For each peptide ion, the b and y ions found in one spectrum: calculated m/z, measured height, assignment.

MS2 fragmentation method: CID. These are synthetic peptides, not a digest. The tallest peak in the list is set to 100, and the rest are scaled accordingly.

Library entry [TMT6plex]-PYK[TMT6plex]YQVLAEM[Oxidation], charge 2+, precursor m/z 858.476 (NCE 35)
366.133 2 y3
479.217 2 y4
490.286 7 b2
569.837 24 b5++
578.285 1 y5
619.371 43 b6++
675.913 43 b7++
695.368 6 y9++
706.344 1 y6
711.431 46 b8++
775.953 100 b9++
847.544 2 b3
1010.608 3 b4
1138.666 6 b5
1226.665 1 y8
1237.734 10 b6
1350.819 6 b7
1389.729 1 y9
1421.856 5 b8
1550.898 1 b9

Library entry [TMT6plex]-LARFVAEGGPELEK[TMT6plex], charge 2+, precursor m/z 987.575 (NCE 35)
343.254 17 b1
376.276 28 y1
414.291 3 b2
505.318 11 y2
570.393 8 b3
614.356 31 b10++
618.402 31 y3
678.877 14 b11++
717.461 6 b4
735.419 6 b12++
747.445 3 y4
780.933 6 y12++
799.941 19 b13++
816.529 17 b5
844.498 22 y5
887.566 17 b6
901.519 22 y6
958.541 100 y7
1016.609 58 b7
1073.630 8 b8
1087.583 14 y8
1130.652 14 b9
1158.620 19 y9
1257.689 8 y10
1356.747 31 b11
1404.757 14 y11
1469.831 11 b12
1598.874 36 b13

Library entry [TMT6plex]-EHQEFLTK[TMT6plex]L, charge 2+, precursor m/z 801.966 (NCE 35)
359.213 32 b1
489.360 21 y2
490.305 3 y6++
496.272 100 b2
557.790 6 b7++
590.407 38 y3
622.864 21 y8++
624.330 29 b3
703.492 29 y4
736.419 97 b8++
753.373 41 b4
850.560 53 y5
900.441 29 b5
979.603 44 y6
1013.525 26 b6
1107.661 35 y7
1114.573 9 b7
1244.720 38 y8

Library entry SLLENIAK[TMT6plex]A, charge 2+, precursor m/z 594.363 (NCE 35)
201.123 2 b2
314.207 4 b3
443.250 8 b4
447.313 31 y2
494.305 16 y7++
518.350 90 y3
549.840 100 b8++
550.847 55 y8++
557.293 16 b5
631.434 10 y4
670.377 39 b6
741.414 10 b7
745.477 14 y5
874.520 10 y6

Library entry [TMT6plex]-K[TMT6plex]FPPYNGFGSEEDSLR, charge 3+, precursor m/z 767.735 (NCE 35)
288.203 1 y2
294.218 10 b1++
367.752 28 b2++
375.235 36 y3
416.278 12 b3++
464.805 2 b4++
490.262 12 y4
546.336 21 b5++
548.749 1 y10++
587.428 31 b1
603.358 51 b6++
619.305 16 y5
631.869 33 b7++
687.302 3 y12++
705.403 35 b8++
733.913 22 b9++
734.497 62 b2
735.828 33 y13++
748.347 12 y6
777.429 7 b10++
784.355 46 y14++
831.549 2 b3
835.379 12 y7
841.951 25 b11++
857.889 8 y15++
892.401 44 y8
906.472 22 b12++
928.602 2 b4
963.986 100 b13++
1007.502 8 b14++
1039.469 13 y9
1064.044 22 b15++
1091.665 6 b5
1096.491 24 y10
1205.708 4 b6
1210.533 16 y11
1262.730 2 b7
1373.597 5 y12
1470.650 10 y13
1567.702 13 y14
1714.771 2 y15

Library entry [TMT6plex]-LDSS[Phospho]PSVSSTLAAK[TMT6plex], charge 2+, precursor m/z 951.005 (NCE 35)
343.254 18 b1
376.276 70 y1
447.313 22 y2
453.777 4 y7++
458.281 52 b2
503.311 9 y8++
518.350 23 y3
545.313 13 b3
595.353 2 y10++
631.434 23 y4
678.852 5 y11++
712.312 13 b4
722.368 15 y12++
732.482 12 y5
779.882 9 y13++
809.364 7 b5
819.514 33 y6
896.396 25 b6
906.546 76 y7
995.465 8 b7
1005.614 15 y8
1082.497 4 b8
1092.646 11 y9
1169.529 2 b9
1189.699 100 y10
1270.577 6 b10
1356.697 4 y11
1383.661 1 b11
1443.729 21 y12
1454.698 2 b12
1525.735 12 b13
1558.756 16 y13

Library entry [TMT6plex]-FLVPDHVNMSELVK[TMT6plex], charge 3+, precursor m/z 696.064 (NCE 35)
359.239 1 y4++
377.239 58 b1
475.344 66 y2
490.323 6 b2
576.324 60 b8++
588.428 48 y3
589.391 45 b3
641.844 41 b9++
643.360 32 y9++
685.360 18 b10++
686.444 14 b4
700.874 1 y10++
717.471 55 y4
749.882 50 b11++
801.471 33 b5
804.503 51 y5
806.424 100 b12++
855.958 29 b13++
935.543 18 y6
938.530 10 b6
1037.598 5 b7
1049.586 46 y7
1148.655 6 y8

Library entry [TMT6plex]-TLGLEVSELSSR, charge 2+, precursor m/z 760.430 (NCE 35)
262.151 2 y2
331.218 38 b1
349.183 4 y3
444.302 35 b2
462.267 60 y4
501.323 37 b3
591.310 7 y5
614.407 41 b4
678.342 30 y6
743.450 100 b5
777.410 69 y7
842.518 49 b6
906.453 40 y8
929.551 26 b7
1019.537 26 y9
1058.593 77 b8
1076.558 97 y10
1171.677 27 b9
1189.642 67 y11
1258.709 13 b10
1345.741 10 b11

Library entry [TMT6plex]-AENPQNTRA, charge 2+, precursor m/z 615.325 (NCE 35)
231.127 2 y4++
246.156 3 y2
295.156 1 y5++
301.207 16 b1
343.683 1 y6++
347.204 7 y3
400.704 1 y7++
430.250 60 b2
461.247 8 y4
465.225 2 y8++
544.293 75 b3
570.802 100 b8++
589.305 14 y5
641.346 8 b4
686.358 40 y6
769.404 34 b5
800.401 54 y7
883.447 17 b6
929.444 26 y8
984.495 13 b7

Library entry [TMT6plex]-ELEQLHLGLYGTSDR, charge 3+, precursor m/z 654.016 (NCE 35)
290.146 1 y2
359.213 2 b1
377.178 5 y3
472.297 4 b2
478.226 5 y4
490.274 88 b6++
491.254 46 y9++
535.247 24 y5
546.816 42 b7++
559.783 20 y10++
575.327 58 b8++
601.339 12 b3
616.325 4 y11++
631.869 42 b9++
680.354 2 y12++
698.310 34 y6
713.401 20 b10++
729.398 36 b4
741.911 8 b11++
792.435 3 b12++
801.418 3 y14++
811.394 15 y7
842.482 71 b5
868.416 100 y8
893.465 29 b14++
979.541 5 b6
981.500 46 y9
1118.559 6 y10
1149.646 1 b8

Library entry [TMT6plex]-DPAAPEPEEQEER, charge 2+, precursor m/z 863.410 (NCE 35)
304.162 7 y2
345.197 58 b1
433.204 1 y3
442.250 3 b2
458.704 1 y7++
513.287 18 b3
561.263 11 y4
571.752 1 y9++
584.324 43 b4
607.270 2 y10++
681.377 2 b5
690.305 14 y5
691.315 5 y12++
810.419 39 b6
916.401 43 y7
1036.515 10 b8
1045.443 2 y8
1142.496 64 y9
1165.557 10 b9
1213.533 11 y10
1284.570 3 y11
1293.616 3 b10
1381.623 100 y12
1422.659 9 b11
1551.701 8 b12